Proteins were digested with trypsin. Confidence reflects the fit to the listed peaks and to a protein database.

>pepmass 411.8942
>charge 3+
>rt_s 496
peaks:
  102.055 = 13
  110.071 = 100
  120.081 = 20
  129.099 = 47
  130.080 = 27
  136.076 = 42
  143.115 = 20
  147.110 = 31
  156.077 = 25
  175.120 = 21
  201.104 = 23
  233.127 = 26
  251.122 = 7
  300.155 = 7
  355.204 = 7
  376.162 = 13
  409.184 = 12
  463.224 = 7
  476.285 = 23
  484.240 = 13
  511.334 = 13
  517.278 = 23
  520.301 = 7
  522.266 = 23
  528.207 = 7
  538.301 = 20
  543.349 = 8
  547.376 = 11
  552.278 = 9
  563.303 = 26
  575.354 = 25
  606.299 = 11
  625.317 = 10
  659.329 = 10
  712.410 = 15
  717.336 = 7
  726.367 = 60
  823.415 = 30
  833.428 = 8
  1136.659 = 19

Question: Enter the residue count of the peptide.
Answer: Its length is 11 residues.

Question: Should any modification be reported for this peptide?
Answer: Modifications to report: none.

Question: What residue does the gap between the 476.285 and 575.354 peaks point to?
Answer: A gap of 99.069 fits valine (V), residue mass 99.068.

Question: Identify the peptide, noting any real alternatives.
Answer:
1. HGDVLHVSTLR, probability 0.99

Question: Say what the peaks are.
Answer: [(110.071, "H immonium"), (175.120, "y1"), (409.184, "b4"), (476.285, "y4"), (520.301, "y9++"), (522.266, "b5"), (575.354, "y5"), (659.329, "b6"), (712.410, "y6")]

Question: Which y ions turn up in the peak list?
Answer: y1, y4, y5, y6 and y9.